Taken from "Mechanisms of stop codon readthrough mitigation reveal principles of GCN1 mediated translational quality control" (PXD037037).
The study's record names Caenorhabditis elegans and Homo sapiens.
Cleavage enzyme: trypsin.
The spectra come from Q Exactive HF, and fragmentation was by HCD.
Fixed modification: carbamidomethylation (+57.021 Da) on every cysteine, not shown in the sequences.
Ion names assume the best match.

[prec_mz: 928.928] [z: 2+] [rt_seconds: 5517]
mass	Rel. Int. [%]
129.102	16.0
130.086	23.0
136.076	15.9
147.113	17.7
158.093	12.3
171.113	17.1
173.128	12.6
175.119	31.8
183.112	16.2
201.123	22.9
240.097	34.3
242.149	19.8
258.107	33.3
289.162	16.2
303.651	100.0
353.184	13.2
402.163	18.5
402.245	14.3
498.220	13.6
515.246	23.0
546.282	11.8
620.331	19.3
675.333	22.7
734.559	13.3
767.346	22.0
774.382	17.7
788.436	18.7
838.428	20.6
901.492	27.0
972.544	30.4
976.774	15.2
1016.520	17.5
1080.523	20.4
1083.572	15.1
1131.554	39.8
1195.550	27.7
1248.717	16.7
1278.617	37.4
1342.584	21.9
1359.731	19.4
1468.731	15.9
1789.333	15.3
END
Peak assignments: 175.119 = y1 +R | 289.162 = y2 +N | 402.245 = y3 +L | 767.346 = y6 +M(ox)SM | 1080.523 = y9 +LEA | 1195.550 = y10 +D | 201.123 = b2 +LS | 515.246 = b5 +ENA | 158.093 = y1-17 | 1016.520 = y9-64 | 1131.554 = y10-64 | 1278.617 = y11-64 | 183.112 = b2-18 | 498.220 = b5-17 | 173.128 = a2 | 402.163 = int. SENA
Candidate: LSENAFDLEAM(ox)SMLNR
Est. probability: 0.55
Not ruled out: LSENAFDLEAMSM(ox)LNR (0.40)
Localization is not certain.